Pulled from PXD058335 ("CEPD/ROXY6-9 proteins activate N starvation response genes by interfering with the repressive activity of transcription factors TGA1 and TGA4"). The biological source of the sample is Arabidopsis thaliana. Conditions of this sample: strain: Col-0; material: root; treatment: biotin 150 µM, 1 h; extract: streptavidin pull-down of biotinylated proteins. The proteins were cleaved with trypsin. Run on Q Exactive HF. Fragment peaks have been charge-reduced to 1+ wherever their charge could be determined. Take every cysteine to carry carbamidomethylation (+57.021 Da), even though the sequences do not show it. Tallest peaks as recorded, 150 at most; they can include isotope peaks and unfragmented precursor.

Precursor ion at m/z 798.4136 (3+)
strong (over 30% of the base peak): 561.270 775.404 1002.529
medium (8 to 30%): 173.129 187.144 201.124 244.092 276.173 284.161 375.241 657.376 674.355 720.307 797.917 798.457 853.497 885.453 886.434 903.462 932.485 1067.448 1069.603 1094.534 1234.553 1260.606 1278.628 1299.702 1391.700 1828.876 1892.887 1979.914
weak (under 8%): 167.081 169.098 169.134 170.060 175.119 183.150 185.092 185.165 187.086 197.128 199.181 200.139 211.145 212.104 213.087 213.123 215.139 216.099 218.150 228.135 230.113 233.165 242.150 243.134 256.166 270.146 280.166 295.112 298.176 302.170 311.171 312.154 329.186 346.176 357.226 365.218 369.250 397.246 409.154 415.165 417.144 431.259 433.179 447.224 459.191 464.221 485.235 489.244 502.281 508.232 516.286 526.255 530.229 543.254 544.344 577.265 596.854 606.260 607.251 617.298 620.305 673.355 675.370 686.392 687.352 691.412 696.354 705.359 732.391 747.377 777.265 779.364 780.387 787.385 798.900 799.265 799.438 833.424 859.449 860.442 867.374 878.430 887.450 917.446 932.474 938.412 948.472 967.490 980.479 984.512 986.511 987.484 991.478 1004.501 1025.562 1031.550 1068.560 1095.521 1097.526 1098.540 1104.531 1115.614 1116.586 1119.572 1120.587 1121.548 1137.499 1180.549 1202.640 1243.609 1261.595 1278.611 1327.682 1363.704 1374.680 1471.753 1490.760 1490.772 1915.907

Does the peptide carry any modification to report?
Modified: yes (oxidation on M7).

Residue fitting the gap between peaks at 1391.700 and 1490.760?
The match is valine (V): gap 99.060, residue mass 99.068.

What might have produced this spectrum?
FKVPDVM[Oxidation]FNPSIVQTIPGMEK, probability 0.99

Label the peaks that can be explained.
int. PS-18: 167.08
int. VP-28: 169.13
int. SI-28: 173.13
int. IP-28: 183.15
int. PS: 185.09
int. TI-28: 187.14
int. VP: 197.13
int. SI: 201.12
int. IP: 211.15
int. NP: 212.10
int. PD: 213.09
int. TI: 215.14
b4-17^2: 228.14
int. QT: 230.11
b2: 276.17
int. PSI-18: 280.17
int. M[Oxidation]F: 295.11
int. PSI: 298.18
int. VPD: 312.15
b3-18: 357.23
b3: 375.24
int. PSIV: 397.25
int. M[Oxidation]FN: 409.15
int. PGME: 415.17
int. PDVM[Oxidation]: 459.19
y4: 464.22
y5-18: 543.25
y5: 561.27
int. PDVM[Oxidation]F: 606.26
y6: 674.36
b6: 686.39
b12-18^2: 687.35
b12^2: 696.35
int. PDVM[Oxidation]FN: 720.31
y7: 775.40
b7: 833.42
b15^2: 860.44
y8-18: 885.45
y8-17: 886.43
y8: 903.46
b8: 980.48
y9-18: 984.51
y9: 1002.53
b9: 1094.53
y10: 1115.61
y11: 1202.64
b11-18: 1260.61
b11: 1278.61
y12: 1299.70
a12: 1363.70
b12-17: 1374.68
b12: 1391.70
b13: 1490.76

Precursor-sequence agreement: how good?
That is an error of +0.8 ppm, since the calculated m/z is 798.4130.